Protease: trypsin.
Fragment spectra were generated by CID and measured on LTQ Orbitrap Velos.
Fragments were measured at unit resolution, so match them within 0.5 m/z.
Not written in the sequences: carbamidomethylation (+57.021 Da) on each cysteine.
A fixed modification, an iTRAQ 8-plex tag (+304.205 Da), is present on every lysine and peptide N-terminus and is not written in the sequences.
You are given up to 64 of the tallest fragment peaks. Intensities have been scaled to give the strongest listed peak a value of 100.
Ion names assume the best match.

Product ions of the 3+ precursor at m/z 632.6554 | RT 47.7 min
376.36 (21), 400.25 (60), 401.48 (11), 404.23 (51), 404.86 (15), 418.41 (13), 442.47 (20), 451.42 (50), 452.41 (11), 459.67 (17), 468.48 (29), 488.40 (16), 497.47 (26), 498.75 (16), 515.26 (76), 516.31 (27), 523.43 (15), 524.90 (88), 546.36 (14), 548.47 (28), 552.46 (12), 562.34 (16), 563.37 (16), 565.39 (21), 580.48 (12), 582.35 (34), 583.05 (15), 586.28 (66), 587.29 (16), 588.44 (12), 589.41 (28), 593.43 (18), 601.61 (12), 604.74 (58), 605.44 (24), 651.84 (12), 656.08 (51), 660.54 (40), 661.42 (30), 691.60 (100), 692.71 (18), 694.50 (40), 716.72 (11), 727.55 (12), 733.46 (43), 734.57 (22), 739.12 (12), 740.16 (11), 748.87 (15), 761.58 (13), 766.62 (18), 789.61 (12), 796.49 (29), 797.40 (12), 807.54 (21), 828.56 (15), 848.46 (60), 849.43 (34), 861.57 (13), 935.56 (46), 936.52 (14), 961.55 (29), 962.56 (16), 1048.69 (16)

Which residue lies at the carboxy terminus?
Arginine, written R.

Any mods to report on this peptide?
Yes, this peptide carries oxidation on M2.

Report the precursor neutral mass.
The calculation (m/z − 1.00728) × 3 returns 1894.944 Da.

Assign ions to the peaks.
400.25	y3+
515.26	y4+
586.28	y5+
733.46	y6+
848.46	y7+
961.55	y8+
376.36	b1+
523.43	b2+
694.50	b4+
807.54	b5+
935.56	b6+
1048.69	b7+
524.90	b7++
582.35	b8++
656.08	b9++
691.60	b10++
748.87	b11++
861.57	b13++
562.34	b3-H2O+
516.31	y4+ iso1
587.29	y5+ iso1
734.57	y6+ iso1
849.43	y7+ iso1
936.52	b6+ iso1
962.56	y8+ iso1

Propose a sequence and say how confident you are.
AM[+15.9949]GNLQIDFADPQR
Estimated confidence: very strong, 99%

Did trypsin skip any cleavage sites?
No missed sites.

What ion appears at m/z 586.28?
m/z 586.28: y5+, the last 5 residues (ADPQR), charge 1+.